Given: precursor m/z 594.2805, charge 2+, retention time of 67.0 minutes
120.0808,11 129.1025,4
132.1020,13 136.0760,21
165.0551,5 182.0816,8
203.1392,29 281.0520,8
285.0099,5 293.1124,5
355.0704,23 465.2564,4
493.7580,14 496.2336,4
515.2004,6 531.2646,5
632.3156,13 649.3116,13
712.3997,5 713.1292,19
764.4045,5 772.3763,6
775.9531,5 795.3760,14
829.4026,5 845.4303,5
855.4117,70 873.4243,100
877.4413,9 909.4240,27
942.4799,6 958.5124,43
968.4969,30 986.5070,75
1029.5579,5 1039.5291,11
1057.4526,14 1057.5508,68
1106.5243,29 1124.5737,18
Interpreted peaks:
ion	m/z
y1	132.1020
b5	632.3156
b6	795.3760
b7	909.4240
imm(F)	120.0808
imm(Y)	136.0760
Proposed sequence: REQAFYNM[Oxidation]L
Confidence: 90%
Formula: C52H78N14O16S; Precursor error: +2.0 ppm; Intensity explained: 13%; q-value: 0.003; Residues the ladder does not order: R1-F5
Probably mixed in: RPPNYSGTIAL (2+), giving y2 203.1392, b4 465.2564, b7 772.3763, b8 873.4243, b9 986.5070

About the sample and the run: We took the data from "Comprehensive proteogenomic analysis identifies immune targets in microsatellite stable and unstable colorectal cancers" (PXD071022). Source organism: Homo sapiens. Sample details: material: primary tumor tissue (colon); clinical group: colorectal adenocarcinoma; extract: HLA class I peptides (W6/32 immunoprecipitation). No protease step here; the peptides were measured undigested. Analysis was carried out on Orbitrap Ascend.